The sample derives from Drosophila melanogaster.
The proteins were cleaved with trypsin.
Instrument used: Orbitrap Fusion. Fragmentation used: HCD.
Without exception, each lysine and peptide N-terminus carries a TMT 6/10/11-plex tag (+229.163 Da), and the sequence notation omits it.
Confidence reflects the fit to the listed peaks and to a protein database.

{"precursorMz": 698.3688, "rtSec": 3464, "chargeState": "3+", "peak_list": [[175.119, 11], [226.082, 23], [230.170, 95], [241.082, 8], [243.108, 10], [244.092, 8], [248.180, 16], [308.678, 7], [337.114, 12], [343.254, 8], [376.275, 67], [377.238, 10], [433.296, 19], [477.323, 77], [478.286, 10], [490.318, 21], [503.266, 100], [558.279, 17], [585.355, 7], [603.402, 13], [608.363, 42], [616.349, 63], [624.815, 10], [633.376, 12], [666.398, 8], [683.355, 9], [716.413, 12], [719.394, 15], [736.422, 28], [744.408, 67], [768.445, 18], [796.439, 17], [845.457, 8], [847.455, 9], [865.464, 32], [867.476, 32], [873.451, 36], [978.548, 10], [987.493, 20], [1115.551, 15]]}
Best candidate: GTDLQENQLEQMTK (99%)
Modified residues: only the fixed ones; Formula: C82[13C]8H151N21[15N]2O31S; Calculated monoisotopic mass: 2092.0876 Da; Explained intensity: 74%; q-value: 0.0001; Protein match: Vacuolar-sorting protein SNF8 (lsn, Q9VD72); Residues: 24-37; Organism: Drosophila melanogaster; Observed mass: 2092.085 Da
Fragment annotation:
226.082	int EN-H2O
230.170	intact tag
243.108	int NQ
244.092	int EN
376.275	y1
477.323	y2
503.266	b3
608.363	y3
616.349	b4
716.413	a5
719.394	y4-NH3
736.422	y4
744.408	b5
845.457	a6
847.455	y5-H2O
865.464	y5
873.451	b6
978.548	y6
987.493	b7
1115.551	b8